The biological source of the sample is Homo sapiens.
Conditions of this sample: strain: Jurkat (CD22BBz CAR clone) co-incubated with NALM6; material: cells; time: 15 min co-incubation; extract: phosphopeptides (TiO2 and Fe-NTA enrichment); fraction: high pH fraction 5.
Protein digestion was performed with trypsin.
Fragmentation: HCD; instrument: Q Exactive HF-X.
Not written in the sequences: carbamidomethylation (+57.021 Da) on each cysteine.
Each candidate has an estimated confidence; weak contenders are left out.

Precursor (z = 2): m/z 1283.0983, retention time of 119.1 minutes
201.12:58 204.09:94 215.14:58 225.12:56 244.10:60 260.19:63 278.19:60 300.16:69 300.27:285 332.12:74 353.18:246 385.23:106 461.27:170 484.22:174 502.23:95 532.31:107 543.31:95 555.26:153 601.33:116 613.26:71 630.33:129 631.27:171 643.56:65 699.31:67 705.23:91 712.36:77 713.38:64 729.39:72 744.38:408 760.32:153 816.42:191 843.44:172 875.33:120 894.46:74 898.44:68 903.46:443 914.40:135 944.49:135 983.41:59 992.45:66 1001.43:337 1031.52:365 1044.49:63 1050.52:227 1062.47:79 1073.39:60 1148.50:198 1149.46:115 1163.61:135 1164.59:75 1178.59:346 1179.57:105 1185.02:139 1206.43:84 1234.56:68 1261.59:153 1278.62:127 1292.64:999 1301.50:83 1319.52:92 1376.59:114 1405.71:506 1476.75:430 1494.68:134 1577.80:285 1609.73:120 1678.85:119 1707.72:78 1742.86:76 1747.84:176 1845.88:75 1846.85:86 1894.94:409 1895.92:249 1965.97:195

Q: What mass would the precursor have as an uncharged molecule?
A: 2564.182 Da, the result of (m/z minus 1.00728) times 2.

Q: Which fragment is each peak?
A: y3 +GFR[+6.0201] = 385.23, y5 +SA = 543.31, y6 +S = 630.33, y7 +N = 744.38, y8 +V = 843.44, y9 +T = 944.49, y10 +S = 1031.52, y11 +F = 1178.59, y12 +N = 1292.64, y13 +I = 1405.71, y14 +A = 1476.75, y15 +T = 1577.80, y16 +T = 1678.85, y17 +S[+79.9663] = 1845.88, b3 +ELG = 300.16, b5 +AM = 502.23, y17-H3PO4 = 1747.84, y18-H3PO4 = 1894.94, y19-H3PO4 = 1965.97, b2-H2O = 225.12, b4-H2O = 353.18, b5-H2O = 484.22, b6-H2O = 555.26, a2 = 215.14, TV internal = 201.12

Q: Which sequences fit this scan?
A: ELGAMAFS[+79.9663]TTAINFSTVNSSAGFR[+6.0201] (prob. 0.98)

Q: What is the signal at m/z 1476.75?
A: What appears at m/z 1476.75 is y14, namely the last 14 residues (AINFSTVNSSAGFR), charge 1+.

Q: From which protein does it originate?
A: Girdin (CCDC88A, Q3V6T2), residues 1526 to 1549.

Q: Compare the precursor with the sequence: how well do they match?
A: Error in ppm: +4.2 (calculated m/z 1283.0930).

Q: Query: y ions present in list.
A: y3, y5, y6, y7, y8, y9, y10, y11, y12, y13, y14, y15, y16 and y17.